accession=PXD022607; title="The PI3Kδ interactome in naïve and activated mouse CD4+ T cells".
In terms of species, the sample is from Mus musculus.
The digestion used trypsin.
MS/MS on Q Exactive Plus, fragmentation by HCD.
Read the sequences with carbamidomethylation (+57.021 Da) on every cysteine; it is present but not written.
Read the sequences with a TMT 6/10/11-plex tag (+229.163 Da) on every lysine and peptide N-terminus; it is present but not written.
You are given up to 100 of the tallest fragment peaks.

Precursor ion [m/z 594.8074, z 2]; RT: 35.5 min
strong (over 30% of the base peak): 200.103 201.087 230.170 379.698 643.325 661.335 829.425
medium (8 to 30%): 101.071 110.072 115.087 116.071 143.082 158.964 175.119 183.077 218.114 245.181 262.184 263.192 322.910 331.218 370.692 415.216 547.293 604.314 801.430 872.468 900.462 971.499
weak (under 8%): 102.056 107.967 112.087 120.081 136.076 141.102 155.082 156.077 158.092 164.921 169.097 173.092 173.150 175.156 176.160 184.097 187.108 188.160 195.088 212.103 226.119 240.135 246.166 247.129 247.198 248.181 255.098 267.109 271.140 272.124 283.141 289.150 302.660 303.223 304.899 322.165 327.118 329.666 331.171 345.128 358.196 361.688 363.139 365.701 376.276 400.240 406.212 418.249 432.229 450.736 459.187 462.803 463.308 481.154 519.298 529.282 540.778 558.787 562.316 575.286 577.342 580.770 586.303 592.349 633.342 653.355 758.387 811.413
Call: TSEGGPAAAQA (prob. 99%)
PTMs: only the fixed ones; Elemental formula: C46[13C]4H82N13[15N]O19; Calculated monoisotopic mass: 1187.5985 Da; Precursor error: +1.5 ppm; Explained intensity: 56%; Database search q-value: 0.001; Protein match: Death-inducer obliterator 1 (Dido1, Q8C9B9); Stretches of unproven order: Q10-A11
Peak labels:
101.07  imm. Q
102.06  imm. E
200.10  y2-H2O
201.09  y2-NH3
212.10  GGP internal
218.11  y2
226.12  GPA internal
230.17  intact tag
240.14  PAA internal
271.14  y3-H2O
272.12  y3-NH3
283.14  GGPA internal
289.15  y3
303.22  a1
331.22  b1
400.24  b2-H2O
418.25  b2
519.30  a3
529.28  b3-H2O
547.29  b3
604.31  b4
633.34  a5
643.33  b5-H2O
661.34  b5
758.39  b6
801.43  a7
811.41  b7-H2O
829.43  b7
872.47  a8
900.46  b8
971.50  b9